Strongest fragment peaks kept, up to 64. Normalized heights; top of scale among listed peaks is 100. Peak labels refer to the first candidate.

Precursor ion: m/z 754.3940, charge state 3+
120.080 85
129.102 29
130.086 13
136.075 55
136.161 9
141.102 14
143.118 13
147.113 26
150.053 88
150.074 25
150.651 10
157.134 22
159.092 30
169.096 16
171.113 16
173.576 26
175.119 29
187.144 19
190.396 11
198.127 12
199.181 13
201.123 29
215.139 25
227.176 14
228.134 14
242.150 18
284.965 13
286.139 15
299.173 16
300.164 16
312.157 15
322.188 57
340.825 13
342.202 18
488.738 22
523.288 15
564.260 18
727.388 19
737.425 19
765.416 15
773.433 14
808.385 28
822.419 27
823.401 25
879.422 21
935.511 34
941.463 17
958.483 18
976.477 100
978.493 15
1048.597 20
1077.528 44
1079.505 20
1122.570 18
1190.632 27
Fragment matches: 175.119 -> y1; 322.188 -> y2; 808.385 -> y6; 879.422 -> y7; 976.477 -> y8; 488.738 -> y8²⁺; 1077.528 -> y9; 958.483 -> b9; 941.463 -> b9-NH3; 129.102 -> a2; 299.173 -> int. INA; 120.080 -> immonium F
First choice: VGC[Methylthio]LQLINALITPAEELDFR
Confidence: 90%
Chemical formula: C100H165N25O30S2
Calculated monoisotopic mass: 2260.1596 Da
Mass error: +0.3 ppm
Explained intensity: 34%
Bond coverage: 7 of 19
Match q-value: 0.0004

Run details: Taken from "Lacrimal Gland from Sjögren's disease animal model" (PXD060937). Sampled organism(s): Mus musculus. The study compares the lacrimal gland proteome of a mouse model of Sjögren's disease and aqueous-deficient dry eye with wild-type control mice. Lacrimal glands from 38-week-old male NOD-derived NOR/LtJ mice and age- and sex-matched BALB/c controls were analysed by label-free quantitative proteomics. Recorded for this sample: material: lacrimal gland; strain: NOR/LtJ (NOD-derived); health: Sjögren's disease model (dry eye); time: 38 weeks of age; extract: urea lysate, S-Trap tryptic digest. Protein digestion was performed with trypsin. Instrument and fragmentation method: Orbitrap Fusion ETD, HCD.